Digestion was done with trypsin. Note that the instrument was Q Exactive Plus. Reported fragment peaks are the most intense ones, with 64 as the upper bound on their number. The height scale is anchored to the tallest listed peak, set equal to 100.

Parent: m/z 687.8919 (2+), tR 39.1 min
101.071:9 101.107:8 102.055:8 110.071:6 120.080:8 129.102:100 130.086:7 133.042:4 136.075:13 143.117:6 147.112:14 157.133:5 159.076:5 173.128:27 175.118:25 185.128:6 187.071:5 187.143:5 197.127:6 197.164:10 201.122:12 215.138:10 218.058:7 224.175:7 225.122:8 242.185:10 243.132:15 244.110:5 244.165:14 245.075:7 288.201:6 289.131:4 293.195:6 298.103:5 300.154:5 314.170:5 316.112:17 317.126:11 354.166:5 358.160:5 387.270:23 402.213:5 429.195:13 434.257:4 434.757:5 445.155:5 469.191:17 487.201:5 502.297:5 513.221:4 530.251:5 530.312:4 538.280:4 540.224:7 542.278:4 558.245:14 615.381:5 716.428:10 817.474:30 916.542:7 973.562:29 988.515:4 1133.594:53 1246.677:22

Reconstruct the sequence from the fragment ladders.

Precursor m/z = 687.8919, charge = 2+, neutral mass = 1373.769 Da.

Reading from the C-terminal end, the y series starts at water plus a proton (19.018):
y1 175.118: +156.100 = R
y2 288.201: +113.083 = L/I
y3 387.270: +99.069 = V
y4 502.297: +115.027 = D
y5 615.381: +113.084 = L/I
y6 716.428: +101.047 = T
y7 817.474: +101.046 = T
y8 916.542: +99.068 = V
y9 973.562: +57.020 = G
y10 1133.594: +160.032 = C(+57.02)
y11 1246.677: +113.083 = L/I
Intact peptide (MH+) less the final y ion: 128.10 = K

b ladder from the N-terminus, baseline proton = 1.007:
b2 242.185: +241.178 = a gap that could be K + L/I
b3 402.213: +160.028 = C(+57.02)
b? 988.515: +586.302 = an unresolved gap
From: last b ion; to: whole peptide (MH+ - H2O); difference: 368.25 = an unresolved gap

The spectrum is assigned to KLC(+57.02)GVTTLDVIR, calculated mass 1373.770 Da. Caveat: nothing in these steps tells L from I.

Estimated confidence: 0.99
Assignments:
101.107 a1+
133.042 imm. C(cam)
175.118 y1+
224.175 b2-H2O+
242.185 b2+
288.201 y2+
317.126 internal-C(+57.02)GV
387.270 y3+
402.213 b3+
502.297 y4+
615.381 y5+
716.428 y6+
817.474 y7+
916.542 y8+
973.562 y9+
988.515 b9+
1133.594 y10+
1246.677 y11+